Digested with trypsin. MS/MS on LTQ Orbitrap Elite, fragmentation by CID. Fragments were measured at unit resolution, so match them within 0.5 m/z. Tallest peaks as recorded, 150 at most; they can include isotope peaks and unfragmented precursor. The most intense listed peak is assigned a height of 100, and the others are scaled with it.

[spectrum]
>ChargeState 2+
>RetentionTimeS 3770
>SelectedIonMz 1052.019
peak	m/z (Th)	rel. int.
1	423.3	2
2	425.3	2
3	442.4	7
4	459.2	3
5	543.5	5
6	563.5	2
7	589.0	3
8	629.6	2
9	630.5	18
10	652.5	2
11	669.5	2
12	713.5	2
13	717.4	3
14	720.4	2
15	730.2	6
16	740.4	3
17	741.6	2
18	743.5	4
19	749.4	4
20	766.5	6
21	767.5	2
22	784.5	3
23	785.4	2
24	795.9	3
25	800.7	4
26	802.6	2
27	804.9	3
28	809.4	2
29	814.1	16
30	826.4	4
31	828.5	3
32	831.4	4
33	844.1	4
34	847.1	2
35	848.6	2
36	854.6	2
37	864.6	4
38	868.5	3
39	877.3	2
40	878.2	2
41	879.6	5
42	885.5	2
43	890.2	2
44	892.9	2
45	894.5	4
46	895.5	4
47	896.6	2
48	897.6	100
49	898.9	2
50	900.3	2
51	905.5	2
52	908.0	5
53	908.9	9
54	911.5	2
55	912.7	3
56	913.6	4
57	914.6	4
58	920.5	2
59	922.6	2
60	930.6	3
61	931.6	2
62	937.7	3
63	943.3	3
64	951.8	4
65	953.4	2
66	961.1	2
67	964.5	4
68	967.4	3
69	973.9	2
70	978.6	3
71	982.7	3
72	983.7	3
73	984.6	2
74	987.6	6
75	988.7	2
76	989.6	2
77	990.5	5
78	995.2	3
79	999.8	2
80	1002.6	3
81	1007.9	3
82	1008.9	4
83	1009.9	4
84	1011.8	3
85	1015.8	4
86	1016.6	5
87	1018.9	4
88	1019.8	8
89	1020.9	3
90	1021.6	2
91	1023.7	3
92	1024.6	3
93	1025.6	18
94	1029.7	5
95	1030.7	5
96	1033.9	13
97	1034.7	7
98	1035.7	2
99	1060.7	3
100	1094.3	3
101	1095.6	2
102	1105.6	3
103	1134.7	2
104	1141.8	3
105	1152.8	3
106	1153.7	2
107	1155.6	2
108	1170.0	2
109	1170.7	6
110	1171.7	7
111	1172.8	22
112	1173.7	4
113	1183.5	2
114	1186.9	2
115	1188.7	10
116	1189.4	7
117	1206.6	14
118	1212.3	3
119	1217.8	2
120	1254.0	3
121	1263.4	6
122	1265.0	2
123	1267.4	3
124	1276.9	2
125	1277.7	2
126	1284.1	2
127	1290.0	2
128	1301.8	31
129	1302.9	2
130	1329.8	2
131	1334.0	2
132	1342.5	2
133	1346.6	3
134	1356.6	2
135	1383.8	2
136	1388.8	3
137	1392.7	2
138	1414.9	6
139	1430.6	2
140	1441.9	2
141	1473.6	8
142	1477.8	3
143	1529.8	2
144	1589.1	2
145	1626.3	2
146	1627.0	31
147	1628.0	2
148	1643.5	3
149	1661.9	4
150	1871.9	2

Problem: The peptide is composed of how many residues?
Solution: 20 residues in total.

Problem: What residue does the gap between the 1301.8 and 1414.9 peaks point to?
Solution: Measured gap 113.1 versus residue mass 113.1: a match to leucine or isoleucine (L/I).

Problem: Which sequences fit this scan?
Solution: SNSSTPDIEFQPGISTPLGR [99%]

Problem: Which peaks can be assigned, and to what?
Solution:
y_4: 442.4
b_5-H2O: 459.2
y_5: 543.5
y_6: 630.5
y_7: 743.5
b_8-H2O: 784.5
y_15^2: 814.1
y_9-H2O: 879.6
y_9: 897.6
y_10: 1025.6
y_11: 1172.8
y_11 isotope: 1173.7
b_11-H2O: 1188.7
b_11: 1206.6
y_12: 1301.8
y_12 isotope: 1302.9
y_13: 1414.9
y_14: 1529.8
y_15: 1627.0
y_15 isotope: 1628.0
b_16: 1661.9

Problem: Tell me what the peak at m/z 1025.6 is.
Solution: m/z 1025.6 = y_10; the last 10 residues (QPGISTPLGR), charge 1+.

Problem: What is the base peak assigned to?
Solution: The ion observed at m/z 897.6 is y_9. It represents the last 9 residues (PGISTPLGR), charge 1+.

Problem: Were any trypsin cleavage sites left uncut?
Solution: Count: 0.